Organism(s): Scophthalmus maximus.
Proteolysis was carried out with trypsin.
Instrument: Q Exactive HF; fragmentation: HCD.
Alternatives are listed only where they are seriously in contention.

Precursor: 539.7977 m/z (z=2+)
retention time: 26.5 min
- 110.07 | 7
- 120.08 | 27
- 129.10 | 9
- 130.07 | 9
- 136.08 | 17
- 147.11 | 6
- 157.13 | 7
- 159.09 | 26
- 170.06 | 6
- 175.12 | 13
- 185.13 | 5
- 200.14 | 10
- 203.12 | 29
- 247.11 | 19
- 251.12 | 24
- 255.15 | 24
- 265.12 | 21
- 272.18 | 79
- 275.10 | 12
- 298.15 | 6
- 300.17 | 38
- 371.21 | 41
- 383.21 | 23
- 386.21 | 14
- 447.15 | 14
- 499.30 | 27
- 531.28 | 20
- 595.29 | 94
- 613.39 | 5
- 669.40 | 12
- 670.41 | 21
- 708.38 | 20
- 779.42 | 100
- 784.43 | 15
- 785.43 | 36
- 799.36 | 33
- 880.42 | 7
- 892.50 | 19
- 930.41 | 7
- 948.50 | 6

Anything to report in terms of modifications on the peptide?
No, nothing to report.

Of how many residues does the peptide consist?
Its length is 9 residues.

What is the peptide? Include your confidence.
WLAIPDHAR
Certainty: highly likely

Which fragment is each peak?
175.12 → y1
383.21 → y3
595.29 → y5
298.15 → y5++
708.38 → y6
779.42 → y7
892.50 → y8
300.17 → b2
371.21 → b3
272.18 → a2
531.28 → precursor-NH3++
157.13 → internal LA-CO
185.13 → internal LA
110.07 → imm H
159.09 → imm W
Probable second peptide in the scan: EYDGLLNPR (2+), giving y3 386.21, y4 499.30, y6 669.40, y7 784.43